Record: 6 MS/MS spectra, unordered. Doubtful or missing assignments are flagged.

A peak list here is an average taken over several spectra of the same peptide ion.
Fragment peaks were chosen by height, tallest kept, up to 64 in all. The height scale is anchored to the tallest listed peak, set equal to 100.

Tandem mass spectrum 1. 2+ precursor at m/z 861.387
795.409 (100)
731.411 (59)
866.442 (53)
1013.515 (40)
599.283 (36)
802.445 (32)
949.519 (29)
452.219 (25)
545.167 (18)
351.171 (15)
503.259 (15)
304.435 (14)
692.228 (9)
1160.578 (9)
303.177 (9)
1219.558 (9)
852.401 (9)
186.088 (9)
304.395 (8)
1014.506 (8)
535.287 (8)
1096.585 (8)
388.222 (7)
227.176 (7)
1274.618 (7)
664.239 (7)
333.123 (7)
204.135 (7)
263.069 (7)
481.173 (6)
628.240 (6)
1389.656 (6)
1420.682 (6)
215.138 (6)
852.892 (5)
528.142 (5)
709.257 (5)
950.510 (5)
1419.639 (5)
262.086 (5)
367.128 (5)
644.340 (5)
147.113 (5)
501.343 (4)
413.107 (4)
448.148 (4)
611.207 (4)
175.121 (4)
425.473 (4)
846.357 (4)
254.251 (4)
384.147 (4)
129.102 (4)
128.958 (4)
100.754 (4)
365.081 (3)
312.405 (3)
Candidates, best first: {"ANM[Oxidation]DNFFAPVFTM[Oxidation]GK": "99%"}
Explained peaks:
795.409 (100) (y7)
731.411 (59) (y7-CH4SO)
866.442 (53) (y8)
1013.515 (40) (y9)
599.283 (36) (y5)
802.445 (32) (y8-CH4SO)
949.519 (29) (y9-CH4SO)
452.219 (25) (y4)
545.167 (18) (b5-NH3)
351.171 (15) (y3)
503.259 (15) (none)
304.435 (14) (none)
692.228 (9) (b6-NH3)
1160.578 (9) (y10)
303.177 (9) (none)
1219.558 (9) (none)
852.401 (9) (none)
186.088 (9) (b2)
304.395 (8) (none)
1014.506 (8) (y9 iso1)
535.287 (8) (y5-CH4SO)
1096.585 (8) (y10-CH4SO)
388.222 (7) (y4-CH4SO)
227.176 (7) (none)
1274.618 (7) (y11)
664.239 (7) (none)
333.123 (7) (b3)
204.135 (7) (y2)
263.069 (7) (internal-M[Oxidation]D)
481.173 (6) (none)
628.240 (6) (none)
1389.656 (6) (y12)
1420.682 (6) (none)
215.138 (6) (none)
852.892 (5) (none)
528.142 (5) (none)
709.257 (5) (b6)
950.510 (5) (y9-CH4SO iso1)
1419.639 (5) (none)
262.086 (5) (internal-NM[Oxidation])
367.128 (5) (none)
644.340 (5) (none)
147.113 (5) (y1)
501.343 (4) (none)
413.107 (4) (none)
448.148 (4) (b4)
611.207 (4) (none)
175.121 (4) (none)
425.473 (4) (none)
846.357 (4) (none)
254.251 (4) (none)
384.147 (4) (b4-CH4SO)
129.102 (4) (y1-H2O)
128.958 (4) (none)
100.754 (4) (none)
365.081 (3) (none)
312.405 (3) (none)

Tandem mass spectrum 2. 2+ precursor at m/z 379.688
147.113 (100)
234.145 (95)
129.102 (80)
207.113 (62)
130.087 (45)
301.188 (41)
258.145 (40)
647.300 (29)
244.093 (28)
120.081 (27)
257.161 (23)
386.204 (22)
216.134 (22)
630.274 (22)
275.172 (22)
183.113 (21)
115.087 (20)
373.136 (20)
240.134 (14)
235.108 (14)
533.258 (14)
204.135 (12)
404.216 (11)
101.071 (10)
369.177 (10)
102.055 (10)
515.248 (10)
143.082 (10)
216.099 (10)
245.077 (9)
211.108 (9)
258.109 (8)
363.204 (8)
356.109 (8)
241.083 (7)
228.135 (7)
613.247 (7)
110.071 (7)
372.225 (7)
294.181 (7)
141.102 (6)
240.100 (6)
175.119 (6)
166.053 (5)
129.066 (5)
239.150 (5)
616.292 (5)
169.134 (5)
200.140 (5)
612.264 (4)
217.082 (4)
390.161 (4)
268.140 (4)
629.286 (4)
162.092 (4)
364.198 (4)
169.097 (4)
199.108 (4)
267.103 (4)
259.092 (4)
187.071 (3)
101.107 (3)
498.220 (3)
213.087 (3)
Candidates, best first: {"AADEAPGK": "99%"}
Explained peaks:
147.113 (100) (y1)
234.145 (95) (none)
129.102 (80) (y1-H2O)
207.113 (62) (none)
130.087 (45) (y1-NH3)
301.188 (41) (y3)
258.145 (40) (none)
647.300 (29) (none)
244.093 (28) (none)
120.081 (27) (none)
257.161 (23) (none)
386.204 (22) (none)
216.134 (22) (none)
630.274 (22) (none)
275.172 (22) (none)
183.113 (21) (none)
115.087 (20) (a2)
373.136 (20) (none)
240.134 (14) (none)
235.108 (14) (none)
533.258 (14) (none)
204.135 (12) (y2)
404.216 (11) (none)
101.071 (10) (none)
369.177 (10) (none)
102.055 (10) (imm. E)
515.248 (10) (none)
143.082 (10) (b2)
216.099 (10) (none)
245.077 (9) (none)
211.108 (9) (none)
258.109 (8) (b3)
363.204 (8) (none)
356.109 (8) (none)
241.083 (7) (none)
228.135 (7) (none)
613.247 (7) (none)
110.071 (7) (none)
372.225 (7) (y4)
294.181 (7) (none)
141.102 (6) (none)
240.100 (6) (b3-H2O)
175.119 (6) (none)
166.053 (5) (none)
129.066 (5) (none)
239.150 (5) (none)
616.292 (5) (y6)
169.134 (5) (none)
200.140 (5) (none)
612.264 (4) (b7)
217.082 (4) (none)
390.161 (4) (none)
268.140 (4) (none)
629.286 (4) (none)
162.092 (4) (none)
364.198 (4) (none)
169.097 (4) (none)
199.108 (4) (none)
267.103 (4) (none)
259.092 (4) (none)
187.071 (3) (none)
101.107 (3) (imm. K)
498.220 (3) (none)
213.087 (3) (none)

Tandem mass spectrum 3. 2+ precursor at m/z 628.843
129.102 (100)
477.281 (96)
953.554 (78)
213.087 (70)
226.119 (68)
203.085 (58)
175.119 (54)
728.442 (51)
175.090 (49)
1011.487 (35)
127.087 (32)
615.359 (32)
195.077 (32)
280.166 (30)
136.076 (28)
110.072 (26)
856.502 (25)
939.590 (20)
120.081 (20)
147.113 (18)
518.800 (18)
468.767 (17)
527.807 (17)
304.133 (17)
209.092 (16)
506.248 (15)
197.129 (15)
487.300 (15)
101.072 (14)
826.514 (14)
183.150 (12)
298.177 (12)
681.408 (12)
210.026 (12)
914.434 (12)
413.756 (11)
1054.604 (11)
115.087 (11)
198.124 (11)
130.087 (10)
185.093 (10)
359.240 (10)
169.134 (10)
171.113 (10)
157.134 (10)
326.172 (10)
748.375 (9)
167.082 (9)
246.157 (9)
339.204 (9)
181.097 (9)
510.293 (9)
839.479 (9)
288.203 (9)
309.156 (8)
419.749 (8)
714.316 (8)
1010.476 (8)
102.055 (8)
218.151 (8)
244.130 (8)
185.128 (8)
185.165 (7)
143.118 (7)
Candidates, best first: {"AMTPQLQQAIR": "99%"}
Explained peaks:
129.102 (100) (none)
477.281 (96) (y8++)
953.554 (78) (y8)
213.087 (70) (none)
226.119 (68) (internal-PQ)
203.085 (58) (b2)
175.119 (54) (y1)
728.442 (51) (y6)
175.090 (49) (a2)
1011.487 (35) (none)
127.087 (32) (none)
615.359 (32) (y5)
195.077 (32) (none)
280.166 (30) (none)
136.076 (28) (none)
110.072 (26) (none)
856.502 (25) (y7)
939.590 (20) (none)
120.081 (20) (none)
147.113 (18) (none)
518.800 (18) (y9-H2O++)
468.767 (17) (y8-NH3++)
527.807 (17) (y9++)
304.133 (17) (b3)
209.092 (16) (none)
506.248 (15) (none)
197.129 (15) (none)
487.300 (15) (y4)
101.072 (14) (imm. Q)
826.514 (14) (none)
183.150 (12) (none)
298.177 (12) (none)
681.408 (12) (none)
210.026 (12) (none)
914.434 (12) (none)
413.756 (11) (none)
1054.604 (11) (y9)
115.087 (11) (none)
198.124 (11) (internal-PQ-CO)
130.087 (10) (none)
185.093 (10) (none)
359.240 (10) (y3)
169.134 (10) (none)
171.113 (10) (none)
157.134 (10) (internal-AI-CO)
326.172 (10) (none)
748.375 (9) (none)
167.082 (9) (none)
246.157 (9) (none)
339.204 (9) (internal-PQL)
181.097 (9) (none)
510.293 (9) (none)
839.479 (9) (y7-NH3)
288.203 (9) (y2)
309.156 (8) (none)
419.749 (8) (none)
714.316 (8) (none)
1010.476 (8) (none)
102.055 (8) (none)
218.151 (8) (none)
244.130 (8) (none)
185.128 (8) (internal-AI)
185.165 (7) (none)
143.118 (7) (none)

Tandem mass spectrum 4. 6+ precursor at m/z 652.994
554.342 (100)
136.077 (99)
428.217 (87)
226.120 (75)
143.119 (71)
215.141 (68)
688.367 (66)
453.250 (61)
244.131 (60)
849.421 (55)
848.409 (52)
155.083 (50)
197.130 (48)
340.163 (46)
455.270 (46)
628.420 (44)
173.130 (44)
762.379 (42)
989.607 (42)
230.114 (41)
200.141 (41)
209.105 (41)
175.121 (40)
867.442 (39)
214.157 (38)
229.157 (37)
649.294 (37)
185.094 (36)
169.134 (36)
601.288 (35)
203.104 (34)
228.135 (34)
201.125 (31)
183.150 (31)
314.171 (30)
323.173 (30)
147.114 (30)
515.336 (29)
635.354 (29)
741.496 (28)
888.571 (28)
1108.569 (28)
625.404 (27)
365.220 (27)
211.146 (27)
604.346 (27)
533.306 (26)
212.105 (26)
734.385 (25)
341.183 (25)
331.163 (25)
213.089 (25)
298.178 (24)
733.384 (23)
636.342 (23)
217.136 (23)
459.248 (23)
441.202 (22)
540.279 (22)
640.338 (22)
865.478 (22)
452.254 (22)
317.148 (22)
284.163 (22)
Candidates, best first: {"AHPDVELYTASIDQGLN[Deamidated]EHGYIIPGLGDAGDKIFGTK": "60%"}
Explained peaks:
554.342 (100) (none)
136.077 (99) (imm. Y)
428.217 (87) (none)
226.120 (75) (none)
143.119 (71) (none)
215.141 (68) (none)
688.367 (66) (y14++)
453.250 (61) (none)
244.131 (60) (none)
849.421 (55) (none)
848.409 (52) (none)
155.083 (50) (none)
197.130 (48) (none)
340.163 (46) (none)
455.270 (46) (none)
628.420 (44) (none)
173.130 (44) (none)
762.379 (42) (b7)
989.607 (42) (none)
230.114 (41) (none)
200.141 (41) (none)
209.105 (41) (b2)
175.121 (40) (none)
867.442 (39) (none)
214.157 (38) (none)
229.157 (37) (none)
649.294 (37) (b6)
185.094 (36) (none)
169.134 (36) (none)
601.288 (35) (none)
203.104 (34) (none)
228.135 (34) (none)
201.125 (31) (none)
183.150 (31) (none)
314.171 (30) (none)
323.173 (30) (none)
147.114 (30) (y1)
515.336 (29) (none)
635.354 (29) (none)
741.496 (28) (none)
888.571 (28) (none)
1108.569 (28) (y11)
625.404 (27) (none)
365.220 (27) (none)
211.146 (27) (none)
604.346 (27) (none)
533.306 (26) (none)
212.105 (26) (none)
734.385 (25) (a7)
341.183 (25) (none)
331.163 (25) (none)
213.089 (25) (none)
298.178 (24) (none)
733.384 (23) (none)
636.342 (23) (none)
217.136 (23) (none)
459.248 (23) (y14+++)
441.202 (22) (none)
540.279 (22) (none)
640.338 (22) (none)
865.478 (22) (y8)
452.254 (22) (y4)
317.148 (22) (none)
284.163 (22) (none)

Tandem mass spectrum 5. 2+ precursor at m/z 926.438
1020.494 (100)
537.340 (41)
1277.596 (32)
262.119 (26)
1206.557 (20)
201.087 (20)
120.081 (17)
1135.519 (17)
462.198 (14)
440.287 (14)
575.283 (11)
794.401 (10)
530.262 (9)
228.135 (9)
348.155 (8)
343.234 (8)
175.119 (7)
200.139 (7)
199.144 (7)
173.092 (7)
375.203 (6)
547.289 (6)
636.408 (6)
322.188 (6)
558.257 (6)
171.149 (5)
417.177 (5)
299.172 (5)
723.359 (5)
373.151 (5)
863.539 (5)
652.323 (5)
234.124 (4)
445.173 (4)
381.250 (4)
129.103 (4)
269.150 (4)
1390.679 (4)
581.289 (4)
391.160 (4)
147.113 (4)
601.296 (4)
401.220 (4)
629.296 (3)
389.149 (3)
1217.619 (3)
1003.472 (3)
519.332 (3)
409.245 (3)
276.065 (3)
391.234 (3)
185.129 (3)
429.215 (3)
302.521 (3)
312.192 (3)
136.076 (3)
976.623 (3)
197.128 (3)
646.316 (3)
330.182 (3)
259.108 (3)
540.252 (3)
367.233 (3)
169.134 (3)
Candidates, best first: {"AEFNIAADPEAAAC[Carbamidomethyl]VFR": "99%"}
Explained peaks:
1020.494 (100) (y9)
537.340 (41) (none)
1277.596 (32) (y12)
262.119 (26) (internal-FN)
1206.557 (20) (y11)
201.087 (20) (b2)
120.081 (17) (imm. F)
1135.519 (17) (y10)
462.198 (14) (b4)
440.287 (14) (none)
575.283 (11) (b5)
794.401 (10) (y7)
530.262 (9) (none)
228.135 (9) (internal-NI)
348.155 (8) (b3)
343.234 (8) (none)
175.119 (7) (y1)
200.139 (7) (internal-NI-CO)
199.144 (7) (none)
173.092 (7) (a2)
375.203 (6) (internal-FNI)
547.289 (6) (a5)
636.408 (6) (none)
322.188 (6) (y2)
558.257 (6) (b5-NH3)
171.149 (5) (none)
417.177 (5) (none)
299.172 (5) (internal-NIA)
723.359 (5) (y6)
373.151 (5) (internal-EFN-H2O)
863.539 (5) (none)
652.323 (5) (y5)
234.124 (4) (internal-FN-CO)
445.173 (4) (b4-NH3)
381.250 (4) (none)
129.103 (4) (none)
269.150 (4) (none)
1390.679 (4) (y13)
581.289 (4) (y4)
391.160 (4) (internal-EFN)
147.113 (4) (none)
601.296 (4) (none)
401.220 (4) (none)
629.296 (3) (b6-NH3)
389.149 (3) (none)
1217.619 (3) (none)
1003.472 (3) (y9-NH3)
519.332 (3) (none)
409.245 (3) (none)
276.065 (3) (none)
391.234 (3) (none)
185.129 (3) (internal-IA)
429.215 (3) (none)
302.521 (3) (none)
312.192 (3) (none)
136.076 (3) (none)
976.623 (3) (none)
197.128 (3) (none)
646.316 (3) (b6)
330.182 (3) (none)
259.108 (3) (none)
540.252 (3) (none)
367.233 (3) (none)
169.134 (3) (none)

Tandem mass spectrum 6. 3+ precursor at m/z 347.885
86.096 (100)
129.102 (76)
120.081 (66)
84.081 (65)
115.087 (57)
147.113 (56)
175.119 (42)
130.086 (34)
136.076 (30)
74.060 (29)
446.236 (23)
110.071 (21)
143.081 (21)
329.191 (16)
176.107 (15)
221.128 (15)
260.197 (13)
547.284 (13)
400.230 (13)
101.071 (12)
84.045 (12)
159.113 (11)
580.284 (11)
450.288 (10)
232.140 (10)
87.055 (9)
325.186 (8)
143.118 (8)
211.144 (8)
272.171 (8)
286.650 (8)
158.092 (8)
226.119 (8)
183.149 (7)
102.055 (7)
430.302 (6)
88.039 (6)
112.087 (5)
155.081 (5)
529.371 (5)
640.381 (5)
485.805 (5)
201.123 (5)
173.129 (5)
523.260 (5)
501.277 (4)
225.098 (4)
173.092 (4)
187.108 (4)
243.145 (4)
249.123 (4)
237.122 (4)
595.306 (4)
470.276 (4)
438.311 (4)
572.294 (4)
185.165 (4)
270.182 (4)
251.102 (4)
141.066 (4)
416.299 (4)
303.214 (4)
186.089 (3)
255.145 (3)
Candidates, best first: {"AAGANKVAVIK": "99%"}
Explained peaks:
86.096 (100) (imm. L/I)
129.102 (76) (y1-H2O)
120.081 (66) (none)
84.081 (65) (imm. K-NH3)
115.087 (57) (a2)
147.113 (56) (y1)
175.119 (42) (none)
130.086 (34) (y1-NH3)
136.076 (30) (none)
74.060 (29) (y1++)
446.236 (23) (none)
110.071 (21) (none)
143.081 (21) (b2)
329.191 (16) (none)
176.107 (15) (none)
221.128 (15) (none)
260.197 (13) (y2)
547.284 (13) (none)
400.230 (13) (none)
101.071 (12) (none)
84.045 (12) (none)
159.113 (11) (none)
580.284 (11) (none)
450.288 (10) (y9++)
232.140 (10) (none)
87.055 (9) (imm. N)
325.186 (8) (none)
143.118 (8) (none)
211.144 (8) (none)
272.171 (8) (none)
286.650 (8) (none)
158.092 (8) (none)
226.119 (8) (none)
183.149 (7) (none)
102.055 (7) (none)
430.302 (6) (y4)
88.039 (6) (none)
112.087 (5) (none)
155.081 (5) (none)
529.371 (5) (y5)
640.381 (5) (none)
485.805 (5) (y10++)
201.123 (5) (none)
173.129 (5) (none)
523.260 (5) (none)
501.277 (4) (none)
225.098 (4) (none)
173.092 (4) (none)
187.108 (4) (none)
243.145 (4) (none)
249.123 (4) (none)
237.122 (4) (none)
595.306 (4) (none)
470.276 (4) (none)
438.311 (4) (none)
572.294 (4) (none)
185.165 (4) (none)
270.182 (4) (internal-VAV)
251.102 (4) (none)
141.066 (4) (none)
416.299 (4) (none)
303.214 (4) (none)
186.089 (3) (none)
255.145 (3) (none)

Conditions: Organism: Escherichia coli. Ion dissociation was performed by HCD.